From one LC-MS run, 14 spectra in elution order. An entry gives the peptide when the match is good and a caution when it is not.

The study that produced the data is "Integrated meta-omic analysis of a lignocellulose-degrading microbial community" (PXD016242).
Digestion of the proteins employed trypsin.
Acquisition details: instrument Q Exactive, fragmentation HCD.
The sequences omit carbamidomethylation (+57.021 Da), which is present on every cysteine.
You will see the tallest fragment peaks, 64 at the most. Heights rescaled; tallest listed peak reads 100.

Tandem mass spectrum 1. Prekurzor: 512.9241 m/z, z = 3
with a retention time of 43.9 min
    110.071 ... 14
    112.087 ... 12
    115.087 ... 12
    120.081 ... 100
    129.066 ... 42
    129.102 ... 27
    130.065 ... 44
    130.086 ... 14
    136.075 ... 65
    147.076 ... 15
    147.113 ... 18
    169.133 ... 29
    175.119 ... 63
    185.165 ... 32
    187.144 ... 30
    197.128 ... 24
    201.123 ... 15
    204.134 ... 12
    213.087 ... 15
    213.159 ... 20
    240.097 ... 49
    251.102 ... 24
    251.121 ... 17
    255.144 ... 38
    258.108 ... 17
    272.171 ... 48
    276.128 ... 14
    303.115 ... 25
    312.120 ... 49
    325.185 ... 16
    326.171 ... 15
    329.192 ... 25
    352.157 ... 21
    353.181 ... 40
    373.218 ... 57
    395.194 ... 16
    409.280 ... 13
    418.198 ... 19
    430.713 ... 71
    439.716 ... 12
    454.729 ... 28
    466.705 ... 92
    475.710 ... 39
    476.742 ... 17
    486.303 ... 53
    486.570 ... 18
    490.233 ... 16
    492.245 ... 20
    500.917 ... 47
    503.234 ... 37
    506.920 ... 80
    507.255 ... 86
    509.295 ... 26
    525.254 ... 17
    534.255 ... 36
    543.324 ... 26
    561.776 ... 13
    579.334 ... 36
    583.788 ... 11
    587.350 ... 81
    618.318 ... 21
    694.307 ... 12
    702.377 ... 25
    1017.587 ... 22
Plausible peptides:
* EQLVDVLDTLTPR with a calcium ion in place of two protons (+37.947 Da) (unlocalised) - 90%
Peaks accounted for: 175.119 is y1; 272.171 is y2; 373.218 is y3; 486.303 is y4; 587.350 is y5; 702.377 is y6; 534.255 is y9^2; 583.788 is y10^2; 258.108 is b2; 255.144 is y2-NH3; 525.254 is y9-H2O^2; 240.097 is b2-H2O; 353.181 is b3-H2O; 506.920 is parent-H2O^3; 112.087 is imm. R-NH3; 507.255 is parent-H2O^3 iso1

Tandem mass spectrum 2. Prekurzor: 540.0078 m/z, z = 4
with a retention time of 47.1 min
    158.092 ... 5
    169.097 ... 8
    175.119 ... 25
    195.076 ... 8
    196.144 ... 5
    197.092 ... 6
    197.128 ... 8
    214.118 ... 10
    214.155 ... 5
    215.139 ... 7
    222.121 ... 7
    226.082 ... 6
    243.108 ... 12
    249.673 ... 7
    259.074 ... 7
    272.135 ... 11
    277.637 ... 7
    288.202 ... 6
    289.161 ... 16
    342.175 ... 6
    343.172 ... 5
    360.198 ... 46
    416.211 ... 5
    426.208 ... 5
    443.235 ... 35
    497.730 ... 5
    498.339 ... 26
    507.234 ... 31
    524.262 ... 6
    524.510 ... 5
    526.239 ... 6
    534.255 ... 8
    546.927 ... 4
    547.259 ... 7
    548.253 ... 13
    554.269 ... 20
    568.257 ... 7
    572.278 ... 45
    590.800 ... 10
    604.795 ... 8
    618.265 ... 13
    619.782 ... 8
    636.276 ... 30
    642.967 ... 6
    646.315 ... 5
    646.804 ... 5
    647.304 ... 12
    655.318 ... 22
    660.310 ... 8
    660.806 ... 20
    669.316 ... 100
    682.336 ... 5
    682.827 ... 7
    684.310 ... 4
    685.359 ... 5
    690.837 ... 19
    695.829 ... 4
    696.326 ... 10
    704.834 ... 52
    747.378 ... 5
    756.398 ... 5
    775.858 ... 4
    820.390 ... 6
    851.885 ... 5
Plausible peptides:
* VNQIGTLTETLEAIEM[+15.9949]ANR with a calcium ion in place of two protons (+37.947 Da); the site is not settled - 90%
Peaks accounted for: 175.119 is y1; 289.161 is y2; 360.198 is y3; 507.234 is y4; 636.276 is y5; 820.390 is y7; 851.885 is y15^2; 214.118 is b2; 342.175 is b3; 158.092 is y1-NH3; 272.135 is y2-NH3; 343.172 is y3-NH3; 443.235 is y4-CH4SO; 572.278 is y5-CH4SO; 618.265 is y5-H2O; 685.359 is y6-CH4SO; 756.398 is y7-CH4SO; 197.092 is b2-NH3

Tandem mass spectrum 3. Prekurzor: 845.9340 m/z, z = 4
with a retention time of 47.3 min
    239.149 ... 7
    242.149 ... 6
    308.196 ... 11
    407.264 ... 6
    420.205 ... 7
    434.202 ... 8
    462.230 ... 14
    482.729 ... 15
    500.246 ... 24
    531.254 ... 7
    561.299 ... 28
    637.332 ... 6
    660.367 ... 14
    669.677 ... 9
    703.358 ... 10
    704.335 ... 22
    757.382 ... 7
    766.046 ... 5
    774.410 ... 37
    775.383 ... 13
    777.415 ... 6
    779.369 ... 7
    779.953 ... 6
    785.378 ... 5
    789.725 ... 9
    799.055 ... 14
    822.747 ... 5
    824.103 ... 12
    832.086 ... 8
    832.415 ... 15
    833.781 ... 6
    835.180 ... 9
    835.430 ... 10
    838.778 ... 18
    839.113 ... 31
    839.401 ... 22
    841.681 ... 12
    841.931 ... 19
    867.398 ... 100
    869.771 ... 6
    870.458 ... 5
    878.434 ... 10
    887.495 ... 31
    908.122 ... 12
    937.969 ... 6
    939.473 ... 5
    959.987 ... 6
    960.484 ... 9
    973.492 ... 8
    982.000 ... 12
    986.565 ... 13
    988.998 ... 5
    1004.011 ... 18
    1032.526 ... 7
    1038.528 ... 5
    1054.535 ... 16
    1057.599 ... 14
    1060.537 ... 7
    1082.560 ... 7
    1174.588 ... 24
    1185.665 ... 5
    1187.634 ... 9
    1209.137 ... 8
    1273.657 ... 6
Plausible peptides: no confident match

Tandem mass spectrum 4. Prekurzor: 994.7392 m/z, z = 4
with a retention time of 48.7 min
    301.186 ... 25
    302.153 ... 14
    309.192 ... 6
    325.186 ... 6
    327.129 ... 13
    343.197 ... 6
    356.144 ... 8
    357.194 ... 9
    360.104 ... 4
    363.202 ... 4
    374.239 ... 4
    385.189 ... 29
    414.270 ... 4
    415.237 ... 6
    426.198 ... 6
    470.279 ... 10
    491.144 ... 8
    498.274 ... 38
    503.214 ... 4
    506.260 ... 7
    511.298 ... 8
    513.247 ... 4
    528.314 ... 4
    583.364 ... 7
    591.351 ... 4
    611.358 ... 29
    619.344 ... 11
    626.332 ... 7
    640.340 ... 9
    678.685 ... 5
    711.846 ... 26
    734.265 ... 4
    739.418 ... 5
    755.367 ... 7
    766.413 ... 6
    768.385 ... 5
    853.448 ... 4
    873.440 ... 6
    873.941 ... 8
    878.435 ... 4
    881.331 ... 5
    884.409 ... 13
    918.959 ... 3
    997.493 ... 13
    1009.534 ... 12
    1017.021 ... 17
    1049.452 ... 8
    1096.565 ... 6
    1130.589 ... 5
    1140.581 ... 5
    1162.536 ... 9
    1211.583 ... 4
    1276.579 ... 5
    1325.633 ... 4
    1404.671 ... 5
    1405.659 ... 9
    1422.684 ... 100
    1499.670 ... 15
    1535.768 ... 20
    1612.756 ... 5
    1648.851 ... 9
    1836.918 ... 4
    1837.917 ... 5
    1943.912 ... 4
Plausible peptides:
* DKVYIFSGVMEDDITTGAPVGMIIPNDVIEDEHINK via the M+1 peak - 99%
Peaks accounted for: 374.239 is y3; 511.298 is y4; 640.340 is y5; 755.367 is y6; 884.409 is y7; 997.493 is y8; 1096.565 is y9; 1211.583 is y10; 1325.633 is y11; 1422.684 is y12; 711.846 is y12^2; 1535.768 is y13; 768.385 is y13^2; 1648.851 is y14; 1836.918 is y16; 918.959 is y16^2; 1017.021 is y18^2; 343.197 is b3; 506.260 is b4; 619.344 is b5; 766.413 is b6; 853.448 is b7; 1009.534 is b9; 1140.581 is b10; 1499.670 is b13; 1612.756 is b14; 1404.671 is y12-H2O; 1405.659 is y12-NH3; 325.186 is b3-H2O; 591.351 is a5; 302.153 is internal GMI; 327.129 is internal PND; 360.104 is internal EDD; 385.189 is internal PVGM; 415.237 is internal GMII; 426.198 is internal PNDV; 491.144 is internal MEDD; 498.274 is internal PVGMI; 611.358 is internal PVGMII; 1837.917 is y16 iso1

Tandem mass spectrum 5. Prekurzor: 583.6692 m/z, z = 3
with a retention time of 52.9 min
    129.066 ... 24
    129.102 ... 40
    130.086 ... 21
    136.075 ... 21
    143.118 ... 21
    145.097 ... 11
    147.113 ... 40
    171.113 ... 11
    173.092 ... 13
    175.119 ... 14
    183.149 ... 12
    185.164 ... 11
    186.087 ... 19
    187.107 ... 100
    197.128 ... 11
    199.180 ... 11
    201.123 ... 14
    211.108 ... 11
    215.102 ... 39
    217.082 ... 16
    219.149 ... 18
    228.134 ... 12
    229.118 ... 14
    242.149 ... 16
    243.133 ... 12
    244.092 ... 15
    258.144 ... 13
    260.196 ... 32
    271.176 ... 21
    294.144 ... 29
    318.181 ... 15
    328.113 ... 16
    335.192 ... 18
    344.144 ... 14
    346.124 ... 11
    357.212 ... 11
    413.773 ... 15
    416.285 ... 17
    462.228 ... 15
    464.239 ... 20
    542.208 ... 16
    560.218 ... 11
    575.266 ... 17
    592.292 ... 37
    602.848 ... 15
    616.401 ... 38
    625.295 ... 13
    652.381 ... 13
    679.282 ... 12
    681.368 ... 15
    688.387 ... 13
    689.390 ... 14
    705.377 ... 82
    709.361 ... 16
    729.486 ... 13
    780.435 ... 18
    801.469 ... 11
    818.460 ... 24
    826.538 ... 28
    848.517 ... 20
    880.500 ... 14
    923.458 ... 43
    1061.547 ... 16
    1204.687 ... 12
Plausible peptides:
* AGGLFVAAVDPLSLGVLK plus a sodium ion in place of a proton (+21.982 Da), site not determined - 90%
Peaks accounted for: 147.113 is y1; 260.196 is y2; 416.285 is y4; 616.401 is y6; 729.486 is y7; 826.538 is y8; 413.773 is y8^2; 1204.687 is y12; 602.848 is y12^2; 652.381 is y13^2; 129.066 is b2; 186.087 is b3; 923.458 is b10; 129.102 is y1-H2O; 130.086 is y1-NH3; 228.134 is internal GGL; 242.149 is internal VAA; 258.144 is internal SLG; 318.181 is internal GLF; 357.212 is internal SLGV

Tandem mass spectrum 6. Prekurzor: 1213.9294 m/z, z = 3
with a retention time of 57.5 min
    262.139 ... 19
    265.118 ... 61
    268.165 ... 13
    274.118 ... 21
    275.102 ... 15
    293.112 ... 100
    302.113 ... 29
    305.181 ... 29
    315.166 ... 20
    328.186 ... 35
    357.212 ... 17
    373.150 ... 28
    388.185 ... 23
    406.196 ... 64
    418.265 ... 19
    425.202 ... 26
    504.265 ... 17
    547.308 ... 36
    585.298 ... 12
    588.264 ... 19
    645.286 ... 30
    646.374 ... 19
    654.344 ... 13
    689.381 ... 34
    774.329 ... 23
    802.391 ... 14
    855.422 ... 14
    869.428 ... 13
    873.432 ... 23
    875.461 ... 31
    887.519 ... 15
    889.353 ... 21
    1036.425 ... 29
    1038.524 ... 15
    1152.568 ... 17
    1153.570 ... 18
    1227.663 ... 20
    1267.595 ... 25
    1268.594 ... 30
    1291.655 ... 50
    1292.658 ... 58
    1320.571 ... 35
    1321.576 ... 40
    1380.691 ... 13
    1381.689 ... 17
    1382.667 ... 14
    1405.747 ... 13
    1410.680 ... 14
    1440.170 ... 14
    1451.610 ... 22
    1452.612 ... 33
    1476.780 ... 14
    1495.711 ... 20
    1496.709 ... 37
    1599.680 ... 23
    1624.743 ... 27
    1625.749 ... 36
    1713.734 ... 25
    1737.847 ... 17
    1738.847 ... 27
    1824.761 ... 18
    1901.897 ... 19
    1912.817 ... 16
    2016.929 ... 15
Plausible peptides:
* EYILQLDYKEDLVDYIEDIDNYWGKEEVK via the M+2 peak - 85%
* other - 15%
Peaks accounted for: 504.265 is y4; 689.381 is y6; 1152.568 is y9; 1267.595 is y10; 1380.691 is y11; 1495.711 is y12; 1624.743 is y13; 293.112 is b2; 406.196 is b3; 875.461 is b7; 1038.524 is b8; 1410.680 is b11; 1737.847 is b14; 869.428 is b14^2; 357.212 is y3-H2O; 275.102 is b2-H2O; 388.185 is b3-H2O; 265.118 is a2; 315.166 is internal GKE; 328.186 is internal DLV; 1153.570 is y9 iso1; 1268.594 is y10 iso1; 1381.689 is y11 iso1; 1496.709 is y12 iso1; 1625.749 is y13 iso1; 1738.847 is b14 iso1

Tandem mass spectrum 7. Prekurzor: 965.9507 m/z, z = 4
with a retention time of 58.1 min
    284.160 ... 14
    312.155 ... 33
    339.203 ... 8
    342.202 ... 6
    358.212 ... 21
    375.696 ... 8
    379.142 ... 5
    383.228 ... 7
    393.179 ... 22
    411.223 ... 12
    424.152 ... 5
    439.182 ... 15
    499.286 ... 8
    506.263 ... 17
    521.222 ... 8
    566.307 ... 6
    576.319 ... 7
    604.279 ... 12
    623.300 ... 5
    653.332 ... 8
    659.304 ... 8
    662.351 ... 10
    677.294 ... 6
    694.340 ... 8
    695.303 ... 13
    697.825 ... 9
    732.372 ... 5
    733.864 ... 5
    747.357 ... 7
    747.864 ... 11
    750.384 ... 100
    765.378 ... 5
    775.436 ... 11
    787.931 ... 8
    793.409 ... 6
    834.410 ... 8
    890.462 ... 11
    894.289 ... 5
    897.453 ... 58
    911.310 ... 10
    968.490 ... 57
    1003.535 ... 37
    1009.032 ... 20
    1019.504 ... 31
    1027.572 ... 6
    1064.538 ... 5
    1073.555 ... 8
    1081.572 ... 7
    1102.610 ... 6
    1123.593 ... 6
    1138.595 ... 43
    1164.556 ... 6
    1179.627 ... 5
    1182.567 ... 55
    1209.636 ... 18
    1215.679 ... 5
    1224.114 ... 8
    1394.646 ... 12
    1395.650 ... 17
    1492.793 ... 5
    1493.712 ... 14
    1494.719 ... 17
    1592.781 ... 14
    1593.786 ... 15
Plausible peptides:
* KQLEYLDEYPDVVFACCGGGSNFAGIAFPFLMDK via the M+2 peak - 65%
* KQLEYLDEYPDVVFACCGGGSN[+0.9840]FAGIAFPFLMDK via the M+1 peak - 35%
Deamidation and a 13C precursor both add about 1 Da.
Peaks accounted for for the leading candidate: 393.179 is y3; 506.263 is y4; 653.332 is y5; 750.384 is y6; 375.696 is y6^2; 897.453 is y7; 968.490 is y8; 1081.572 is y9; 1138.595 is y10; 1209.636 is y11; 499.286 is b4; 662.351 is b5; 775.436 is b6; 890.462 is b7; 1019.504 is b8; 1182.567 is b9; 1394.646 is b11; 697.825 is b11^2; 1493.712 is b12; 747.357 is b12^2; 1592.781 is b13; 732.372 is y6-H2O; 1064.538 is y9-NH3; 1164.556 is b9-H2O; 312.155 is internal PDV; 358.212 is internal PFL; 379.142 is internal FAC; 411.223 is internal PDVV; 521.222 is internal EYLD; 604.279 is internal PFLMD; 747.864 is b12^2 iso1; 1395.650 is b11 iso1; 1494.719 is b12 iso1; 1593.786 is b13 iso1

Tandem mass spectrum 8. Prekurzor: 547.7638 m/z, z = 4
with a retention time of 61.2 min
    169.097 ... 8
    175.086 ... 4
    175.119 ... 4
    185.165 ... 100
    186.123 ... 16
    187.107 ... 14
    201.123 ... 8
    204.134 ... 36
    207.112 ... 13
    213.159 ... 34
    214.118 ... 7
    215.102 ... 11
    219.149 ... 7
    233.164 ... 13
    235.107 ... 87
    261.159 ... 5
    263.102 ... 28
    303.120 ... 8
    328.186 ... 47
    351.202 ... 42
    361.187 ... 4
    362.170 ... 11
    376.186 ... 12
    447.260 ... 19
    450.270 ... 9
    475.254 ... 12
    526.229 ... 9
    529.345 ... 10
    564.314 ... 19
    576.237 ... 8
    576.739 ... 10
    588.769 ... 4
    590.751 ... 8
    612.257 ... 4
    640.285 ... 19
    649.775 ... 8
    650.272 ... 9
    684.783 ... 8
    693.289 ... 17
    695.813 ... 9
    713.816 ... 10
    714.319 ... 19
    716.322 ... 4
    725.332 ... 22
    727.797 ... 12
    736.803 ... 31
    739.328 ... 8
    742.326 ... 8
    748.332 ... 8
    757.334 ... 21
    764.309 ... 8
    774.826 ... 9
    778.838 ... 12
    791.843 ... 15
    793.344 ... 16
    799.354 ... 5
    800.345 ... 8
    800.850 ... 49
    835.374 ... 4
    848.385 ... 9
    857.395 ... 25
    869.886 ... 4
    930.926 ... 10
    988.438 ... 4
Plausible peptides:
* LVDFISSFVETNSFNVFGK, carrying a potassium ion in place of a proton (+37.956 Da) at an undetermined site - 90%
Peaks accounted for: 204.134 is y2; 351.202 is y3; 450.270 is y4; 564.314 is y5; 590.751 is y10^2; 640.285 is y11^2; 713.816 is y12^2; 757.334 is y13^2; 800.850 is y14^2; 857.395 is y15^2; 930.926 is y16^2; 988.438 is y17^2; 213.159 is b2; 328.186 is b3; 475.254 is b4; 186.123 is y2-H2O; 187.107 is y2-NH3; 748.332 is y13-H2O^2; 791.843 is y14-H2O^2; 848.385 is y15-H2O^2; 185.165 is a2; 447.260 is a4; 201.123 is internal IS; 207.112 is internal SF-CO; 214.118 is internal NV; 215.102 is internal VD; 233.164 is internal FI-CO; 235.107 is internal SF; 261.159 is internal FI; 263.102 is internal DF; 361.187 is internal FNV; 362.170 is internal VDF; 376.186 is internal DFI

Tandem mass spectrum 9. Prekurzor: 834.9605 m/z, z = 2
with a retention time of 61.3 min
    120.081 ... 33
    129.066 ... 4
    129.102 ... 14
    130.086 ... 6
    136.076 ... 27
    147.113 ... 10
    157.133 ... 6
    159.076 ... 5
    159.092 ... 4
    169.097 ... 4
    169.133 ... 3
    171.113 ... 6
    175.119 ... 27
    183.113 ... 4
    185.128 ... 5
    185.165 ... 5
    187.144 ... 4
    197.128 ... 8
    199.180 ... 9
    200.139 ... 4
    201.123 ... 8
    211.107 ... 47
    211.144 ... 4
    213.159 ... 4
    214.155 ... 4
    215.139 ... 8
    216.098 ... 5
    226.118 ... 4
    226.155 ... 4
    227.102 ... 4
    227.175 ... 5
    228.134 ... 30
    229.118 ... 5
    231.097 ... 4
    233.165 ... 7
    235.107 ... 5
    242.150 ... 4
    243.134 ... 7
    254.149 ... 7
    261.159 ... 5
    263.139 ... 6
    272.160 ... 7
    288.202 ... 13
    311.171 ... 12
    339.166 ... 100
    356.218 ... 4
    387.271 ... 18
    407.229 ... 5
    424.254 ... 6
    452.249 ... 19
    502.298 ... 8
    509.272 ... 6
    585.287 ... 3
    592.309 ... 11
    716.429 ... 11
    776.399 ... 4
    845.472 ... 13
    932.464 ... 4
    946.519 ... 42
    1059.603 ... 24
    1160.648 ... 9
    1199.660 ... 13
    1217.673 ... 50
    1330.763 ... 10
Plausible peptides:
* LNQ[-17.0265]IGTLTETLDVIR - 45%
* LN[-17.0265]QIGTLTETLDVIR - 30%
* other - 25%
The site of the modification is ambiguous.
Peaks accounted for for the leading candidate: 175.119 is y1; 288.202 is y2; 387.271 is y3; 502.298 is y4; 716.429 is y6; 845.472 is y7; 946.519 is y8; 1059.603 is y9; 1160.648 is y10; 1217.673 is y11; 1330.763 is y12; 228.134 is b2; 339.166 is b3; 452.249 is b4; 509.272 is b5; 1199.660 is y11-H2O; 211.107 is b2-NH3; 592.309 is b6-H2O; 200.139 is a2; 311.171 is a3; 424.254 is a4; 159.076 is internal GT; 171.113 is internal IG; 185.165 is internal VI-CO; 187.144 is internal TL-CO; 197.128 is internal TL-H2O; 201.123 is internal LD-CO; 213.159 is internal VI; 215.139 is internal TL; 229.118 is internal LD; 231.097 is internal TE; 254.149 is internal IGT-H2O; 272.160 is internal IGT

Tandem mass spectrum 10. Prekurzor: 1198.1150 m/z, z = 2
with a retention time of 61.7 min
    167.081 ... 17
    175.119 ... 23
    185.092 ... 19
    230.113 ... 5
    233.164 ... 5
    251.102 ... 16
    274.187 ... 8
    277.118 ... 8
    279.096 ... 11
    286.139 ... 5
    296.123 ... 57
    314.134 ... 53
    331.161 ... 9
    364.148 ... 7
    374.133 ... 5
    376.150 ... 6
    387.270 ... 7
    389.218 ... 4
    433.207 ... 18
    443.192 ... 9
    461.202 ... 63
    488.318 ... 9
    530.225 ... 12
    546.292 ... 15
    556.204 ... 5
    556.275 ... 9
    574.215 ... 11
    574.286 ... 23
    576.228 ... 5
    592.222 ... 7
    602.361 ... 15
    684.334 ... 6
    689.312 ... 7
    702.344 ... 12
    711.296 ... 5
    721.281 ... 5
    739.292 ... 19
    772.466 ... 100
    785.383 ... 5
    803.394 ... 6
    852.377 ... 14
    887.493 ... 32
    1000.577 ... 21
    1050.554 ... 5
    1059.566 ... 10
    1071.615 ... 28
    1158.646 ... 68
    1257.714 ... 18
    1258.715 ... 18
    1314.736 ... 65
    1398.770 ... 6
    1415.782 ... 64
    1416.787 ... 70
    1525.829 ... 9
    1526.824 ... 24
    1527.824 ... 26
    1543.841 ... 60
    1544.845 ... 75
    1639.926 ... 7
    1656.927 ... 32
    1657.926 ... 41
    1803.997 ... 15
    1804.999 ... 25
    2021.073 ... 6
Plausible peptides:
* DYPSEFIQTGVSAIDGLNTLVR - 75%
* other - 25%
Peaks accounted for: 175.119 is y1; 274.187 is y2; 387.270 is y3; 488.318 is y4; 602.361 is y5; 772.466 is y7; 887.493 is y8; 1000.577 is y9; 1071.615 is y10; 1158.646 is y11; 1257.714 is y12; 1314.736 is y13; 1415.782 is y14; 1543.841 is y15; 1656.927 is y16; 1803.997 is y17; 279.096 is b2; 376.150 is b3; 592.222 is b5; 739.292 is b6; 852.377 is b7; 1525.829 is y15-H2O; 1526.824 is y15-NH3; 1050.554 is y20-NH3^2; 574.215 is b5-H2O; 721.281 is b6-H2O; 251.102 is a2; 711.296 is a6; 167.081 is internal PS-H2O; 185.092 is internal PS; 230.113 is internal QT; 277.118 is internal EF; 286.139 is internal IDG; 296.123 is internal PSE-H2O; 314.134 is internal PSE; 364.148 is internal SEF; 389.218 is internal FIQ; 461.202 is internal PSEF; 574.286 is internal PSEFI; 702.344 is internal PSEFIQ; 1258.715 is y12 iso1; 1416.787 is y14 iso1; 1527.824 is y15-NH3 iso1; 1544.845 is y15 iso1; 1657.926 is y16 iso1; 1804.999 is y17 iso1

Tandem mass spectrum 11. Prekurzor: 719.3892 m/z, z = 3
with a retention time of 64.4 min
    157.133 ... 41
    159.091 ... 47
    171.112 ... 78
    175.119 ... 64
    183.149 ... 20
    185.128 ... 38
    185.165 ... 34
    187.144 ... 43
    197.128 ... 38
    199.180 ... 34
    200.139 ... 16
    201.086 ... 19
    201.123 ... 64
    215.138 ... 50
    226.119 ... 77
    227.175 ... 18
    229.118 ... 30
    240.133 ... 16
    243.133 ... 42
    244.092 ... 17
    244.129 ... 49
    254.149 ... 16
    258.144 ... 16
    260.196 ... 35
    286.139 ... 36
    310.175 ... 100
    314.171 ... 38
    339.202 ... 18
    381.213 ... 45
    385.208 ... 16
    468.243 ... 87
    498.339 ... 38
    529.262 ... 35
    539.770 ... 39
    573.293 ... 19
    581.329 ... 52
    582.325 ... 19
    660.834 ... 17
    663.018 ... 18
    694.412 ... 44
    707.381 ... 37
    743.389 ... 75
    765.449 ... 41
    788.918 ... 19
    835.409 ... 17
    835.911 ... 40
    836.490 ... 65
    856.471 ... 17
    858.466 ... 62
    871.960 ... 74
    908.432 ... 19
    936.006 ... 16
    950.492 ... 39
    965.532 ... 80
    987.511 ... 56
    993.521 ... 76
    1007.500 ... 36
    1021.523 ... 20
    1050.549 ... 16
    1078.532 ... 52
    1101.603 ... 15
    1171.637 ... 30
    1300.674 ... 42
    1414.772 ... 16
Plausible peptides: no reliable match

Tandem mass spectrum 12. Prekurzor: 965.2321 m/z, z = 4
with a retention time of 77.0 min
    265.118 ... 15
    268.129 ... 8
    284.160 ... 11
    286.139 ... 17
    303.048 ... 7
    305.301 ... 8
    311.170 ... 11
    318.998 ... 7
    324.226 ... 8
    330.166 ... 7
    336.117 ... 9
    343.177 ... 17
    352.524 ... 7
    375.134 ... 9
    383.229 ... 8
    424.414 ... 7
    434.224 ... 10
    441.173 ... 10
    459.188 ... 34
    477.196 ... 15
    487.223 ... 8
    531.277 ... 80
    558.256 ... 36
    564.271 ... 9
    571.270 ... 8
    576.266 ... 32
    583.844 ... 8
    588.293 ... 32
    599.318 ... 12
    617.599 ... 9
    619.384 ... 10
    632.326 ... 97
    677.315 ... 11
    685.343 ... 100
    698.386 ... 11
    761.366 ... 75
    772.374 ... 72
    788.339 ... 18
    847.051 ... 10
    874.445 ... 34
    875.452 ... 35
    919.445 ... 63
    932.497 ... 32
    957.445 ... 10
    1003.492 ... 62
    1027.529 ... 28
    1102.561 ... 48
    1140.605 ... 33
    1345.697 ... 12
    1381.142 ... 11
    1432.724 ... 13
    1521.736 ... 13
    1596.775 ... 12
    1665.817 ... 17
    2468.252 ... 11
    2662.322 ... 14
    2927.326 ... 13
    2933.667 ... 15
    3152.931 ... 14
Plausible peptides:
* EYTTVTEVSGPLMIVEGVEGVAYSEIVEIETPTGEK via the M+2 peak - 90%
Peaks accounted for: 434.224 is y4; 531.277 is y5; 632.326 is y6; 761.366 is y7; 874.445 is y8; 1003.492 is y9; 1102.561 is y10; 1665.817 is y15; 1521.736 is b14; 599.318 is y11-H2O^2; 477.196 is b4-H2O; 576.266 is b5-H2O; 677.315 is b6-H2O; 265.118 is a2; 268.129 is internal VEG-H2O; 286.139 is internal VEG; 330.166 is internal VTE; 875.452 is y8 iso1

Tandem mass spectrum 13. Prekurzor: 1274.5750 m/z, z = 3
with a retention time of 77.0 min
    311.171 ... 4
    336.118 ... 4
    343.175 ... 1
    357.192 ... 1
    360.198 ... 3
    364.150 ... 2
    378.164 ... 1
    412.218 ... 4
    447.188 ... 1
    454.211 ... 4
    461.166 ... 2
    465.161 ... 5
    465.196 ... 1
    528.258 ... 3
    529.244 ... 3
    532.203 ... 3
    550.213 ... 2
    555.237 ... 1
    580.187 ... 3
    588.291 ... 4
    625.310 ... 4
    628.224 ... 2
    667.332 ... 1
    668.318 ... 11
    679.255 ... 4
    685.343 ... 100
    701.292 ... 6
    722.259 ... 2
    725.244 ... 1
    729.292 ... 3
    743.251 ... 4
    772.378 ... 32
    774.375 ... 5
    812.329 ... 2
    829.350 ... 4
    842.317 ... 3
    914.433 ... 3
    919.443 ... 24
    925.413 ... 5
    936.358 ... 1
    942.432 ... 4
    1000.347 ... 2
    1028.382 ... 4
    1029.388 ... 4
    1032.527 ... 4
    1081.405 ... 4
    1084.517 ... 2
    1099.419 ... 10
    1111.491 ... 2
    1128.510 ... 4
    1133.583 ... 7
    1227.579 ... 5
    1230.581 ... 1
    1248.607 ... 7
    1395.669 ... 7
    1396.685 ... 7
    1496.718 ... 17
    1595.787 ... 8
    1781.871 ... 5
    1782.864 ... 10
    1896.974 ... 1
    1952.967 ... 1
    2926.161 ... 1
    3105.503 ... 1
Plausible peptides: none found

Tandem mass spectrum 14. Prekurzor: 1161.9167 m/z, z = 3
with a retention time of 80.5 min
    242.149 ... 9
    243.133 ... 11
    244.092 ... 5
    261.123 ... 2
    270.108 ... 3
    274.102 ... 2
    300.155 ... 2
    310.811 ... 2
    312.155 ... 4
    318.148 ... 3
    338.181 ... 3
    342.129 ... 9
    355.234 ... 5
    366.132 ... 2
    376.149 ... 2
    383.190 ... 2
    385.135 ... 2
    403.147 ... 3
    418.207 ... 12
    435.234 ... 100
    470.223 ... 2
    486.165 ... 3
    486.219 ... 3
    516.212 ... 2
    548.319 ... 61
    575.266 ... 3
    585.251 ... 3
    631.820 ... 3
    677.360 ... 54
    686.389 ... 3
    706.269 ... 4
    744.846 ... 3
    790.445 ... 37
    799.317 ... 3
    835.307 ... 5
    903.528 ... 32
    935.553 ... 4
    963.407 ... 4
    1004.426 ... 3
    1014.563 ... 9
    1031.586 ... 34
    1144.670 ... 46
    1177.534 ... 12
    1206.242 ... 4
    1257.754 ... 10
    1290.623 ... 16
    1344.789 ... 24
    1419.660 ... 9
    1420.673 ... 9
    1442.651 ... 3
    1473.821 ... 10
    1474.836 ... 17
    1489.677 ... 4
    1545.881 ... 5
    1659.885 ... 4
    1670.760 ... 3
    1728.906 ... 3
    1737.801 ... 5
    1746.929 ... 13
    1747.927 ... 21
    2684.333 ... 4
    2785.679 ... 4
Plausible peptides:
* ITKPEDSYNELESMVSDAESILQLLELPYR via the M+1 peak - 99%
Peaks accounted for: 338.181 is y2; 435.234 is y3; 548.319 is y4; 677.360 is y5; 790.445 is y6; 903.528 is y7; 1031.586 is y8; 1144.670 is y9; 1257.754 is y10; 1344.789 is y11; 1473.821 is y12; 1659.885 is y14; 1746.929 is y15; 1177.534 is b10; 1290.623 is b11; 1419.660 is b12; 418.207 is y3-NH3; 1014.563 is y8-NH3; 1728.906 is y15-H2O; 1489.677 is b13-NH3; 744.846 is b13-H2O^2; 242.149 is internal LQ; 243.133 is internal EL; 244.092 is internal NE; 261.123 is internal PY; 274.102 is internal SDA; 318.148 is internal SMV; 342.129 is internal PED; 355.234 is internal ILQ; 403.147 is internal SDAE; 470.223 is internal KPED; 486.219 is internal NELE; 706.269 is internal PEDSYN; 1420.673 is b12 iso1; 1474.836 is y12 iso1; 1747.927 is y15 iso1